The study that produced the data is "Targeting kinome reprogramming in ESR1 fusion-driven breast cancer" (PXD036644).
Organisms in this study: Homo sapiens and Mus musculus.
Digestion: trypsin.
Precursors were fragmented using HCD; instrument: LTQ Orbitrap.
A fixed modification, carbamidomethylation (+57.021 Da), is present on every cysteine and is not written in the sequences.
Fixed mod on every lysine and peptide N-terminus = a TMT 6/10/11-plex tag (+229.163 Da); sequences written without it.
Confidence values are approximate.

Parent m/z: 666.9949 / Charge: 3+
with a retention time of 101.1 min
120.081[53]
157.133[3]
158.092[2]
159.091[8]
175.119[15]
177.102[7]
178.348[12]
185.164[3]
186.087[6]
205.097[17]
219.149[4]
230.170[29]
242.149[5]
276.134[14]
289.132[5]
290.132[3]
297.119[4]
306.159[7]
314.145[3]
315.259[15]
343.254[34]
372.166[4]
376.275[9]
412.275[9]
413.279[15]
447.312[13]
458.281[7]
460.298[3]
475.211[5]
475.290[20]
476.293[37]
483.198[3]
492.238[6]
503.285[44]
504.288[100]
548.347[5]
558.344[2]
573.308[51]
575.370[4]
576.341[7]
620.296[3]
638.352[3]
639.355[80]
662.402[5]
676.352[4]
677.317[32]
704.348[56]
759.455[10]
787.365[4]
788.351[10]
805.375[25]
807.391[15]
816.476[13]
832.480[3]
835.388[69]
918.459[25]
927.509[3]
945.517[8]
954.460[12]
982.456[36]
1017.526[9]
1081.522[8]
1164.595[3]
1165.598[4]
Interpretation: IDDMMFVLQGQWMR
Confidence in the match: confident, 99%
Mods: only the fixed ones | Matched intensity: 55% | Cleavages seen: 13 of 13 | Protein's organism: Homo sapiens | Neutral mass: 1997.963 Da | Residues the ladder does not order: none
Explained peaks:
immonium F	120.081
y1-NH3	158.092
immonium W	159.091
y1	175.119
internal QG	186.087
cleaved tag	230.170
internal LQ	242.149
y2-NH3	289.132
y2	306.159
internal QGQ	314.145
a1	315.259
b1	343.254
internal GQW	372.166
b2	458.281
y3-NH3	475.211
y3	492.238
b3	573.308
y4	620.296
a4	676.352
y5	677.317
b4	704.348
y6-NH3	788.351
y6	805.375
a5	807.391
b5	835.388
y7	918.459
a6	954.460
b6	982.456
y8	1017.526
b7	1081.522
y9	1164.595
y9 iso1	1165.598